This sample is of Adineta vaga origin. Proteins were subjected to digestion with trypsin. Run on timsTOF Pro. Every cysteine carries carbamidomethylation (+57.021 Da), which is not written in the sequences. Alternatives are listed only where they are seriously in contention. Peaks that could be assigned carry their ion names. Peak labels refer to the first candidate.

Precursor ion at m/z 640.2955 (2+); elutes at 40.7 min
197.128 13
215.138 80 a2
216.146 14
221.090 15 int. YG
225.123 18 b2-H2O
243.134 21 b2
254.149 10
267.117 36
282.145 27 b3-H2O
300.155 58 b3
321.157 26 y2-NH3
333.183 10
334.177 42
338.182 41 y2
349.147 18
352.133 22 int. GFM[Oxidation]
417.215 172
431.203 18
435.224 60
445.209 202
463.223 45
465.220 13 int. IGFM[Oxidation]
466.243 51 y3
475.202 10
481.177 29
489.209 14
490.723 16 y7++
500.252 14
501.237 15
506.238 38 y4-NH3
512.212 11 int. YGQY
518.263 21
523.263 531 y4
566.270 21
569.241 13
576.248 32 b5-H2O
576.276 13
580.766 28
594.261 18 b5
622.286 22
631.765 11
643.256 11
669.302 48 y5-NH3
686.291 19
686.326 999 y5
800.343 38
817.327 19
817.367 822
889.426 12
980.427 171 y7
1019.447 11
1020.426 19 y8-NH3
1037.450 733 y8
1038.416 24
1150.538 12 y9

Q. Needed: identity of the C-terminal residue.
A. R, arginine.

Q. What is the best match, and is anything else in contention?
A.
1) EIGFM[Oxidation]YGQYR, almost certain

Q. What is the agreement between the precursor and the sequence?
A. Computed m/z 640.2924, giving +4.8 ppm error.

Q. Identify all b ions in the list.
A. b2, b3 and b5.